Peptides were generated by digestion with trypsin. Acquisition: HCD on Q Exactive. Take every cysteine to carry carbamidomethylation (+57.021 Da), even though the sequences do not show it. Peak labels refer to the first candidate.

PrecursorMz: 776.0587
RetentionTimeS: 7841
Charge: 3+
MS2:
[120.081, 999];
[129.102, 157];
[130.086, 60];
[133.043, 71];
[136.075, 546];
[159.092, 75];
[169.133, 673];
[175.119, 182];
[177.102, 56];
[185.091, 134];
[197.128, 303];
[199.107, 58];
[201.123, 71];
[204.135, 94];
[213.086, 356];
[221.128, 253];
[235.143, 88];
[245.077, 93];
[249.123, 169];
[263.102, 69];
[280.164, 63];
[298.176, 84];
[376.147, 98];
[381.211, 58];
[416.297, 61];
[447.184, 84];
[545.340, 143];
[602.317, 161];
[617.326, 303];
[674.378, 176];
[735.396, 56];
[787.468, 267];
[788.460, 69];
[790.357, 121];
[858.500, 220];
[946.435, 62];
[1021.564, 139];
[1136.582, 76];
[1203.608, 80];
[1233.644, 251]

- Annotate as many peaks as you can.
  - 120.081: Imm-F
- 136.075: Imm-Y
- 169.133: a2
- 175.119: y1
- 185.091: int. PD-CO
- 197.128: b2
- 201.123: int. VT
- 213.086: int. PD
- 221.128: int. TF-CO
- 245.077: int. DE
- 249.123: int. TF
- 263.102: int. FD
- 280.164: b3-H2O
- 298.176: b3
- 376.147: int. PDY
- 381.211: b4-H2O
- 416.297: y3
- 447.184: int. PDYA
- 545.340: y4
- 617.326: y10++
- 674.378: y5
- 787.468: y6
- 790.357: b7
- 858.500: y7
- 946.435: b9
- 1021.564: y8
- 1136.582: y9
- 1233.644: y10

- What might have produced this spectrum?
  PVTTFDEVGFPDYALEEIKR, very high, 99%

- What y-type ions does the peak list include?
  y1, y3, y4, y5, y6, y7, y8, y9 and y10.

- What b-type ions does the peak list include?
  b2, b3, b7 and b9.